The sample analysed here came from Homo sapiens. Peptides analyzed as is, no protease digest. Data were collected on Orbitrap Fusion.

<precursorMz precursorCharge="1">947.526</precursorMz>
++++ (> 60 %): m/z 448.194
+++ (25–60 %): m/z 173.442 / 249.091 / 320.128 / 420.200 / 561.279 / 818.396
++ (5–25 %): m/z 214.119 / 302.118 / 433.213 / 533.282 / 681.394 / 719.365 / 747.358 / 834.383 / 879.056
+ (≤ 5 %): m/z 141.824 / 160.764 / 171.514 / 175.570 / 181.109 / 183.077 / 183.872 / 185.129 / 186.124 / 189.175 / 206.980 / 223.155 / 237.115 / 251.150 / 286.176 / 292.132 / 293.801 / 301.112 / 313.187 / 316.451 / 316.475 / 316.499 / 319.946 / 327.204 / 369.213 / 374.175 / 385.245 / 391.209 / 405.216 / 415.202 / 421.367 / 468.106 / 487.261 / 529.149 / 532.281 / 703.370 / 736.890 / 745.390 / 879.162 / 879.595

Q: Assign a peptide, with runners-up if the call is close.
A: M[+15.9949]TALVNVAL
Match confidence: 0.99

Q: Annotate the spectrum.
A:
185.13,y2-H2O
249.09,b2
292.13,a3
320.13,b3
369.21,b4-CH4SO
405.22,a4
415.20,b4-H2O
433.21,b4
532.28,b5
681.39,b7-CH4SO
745.39,b7

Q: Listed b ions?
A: b2, b3, b4, b5 and b7.

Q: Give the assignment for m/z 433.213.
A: Peak m/z 433.213 -> b4: the first 4 residues (MTAL), charge 1+.

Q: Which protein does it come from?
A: Cohesin subunit SA-1 (STAG1, Q8WVM7), residues 230 to 238 (not unique: other genes encoding it, 1).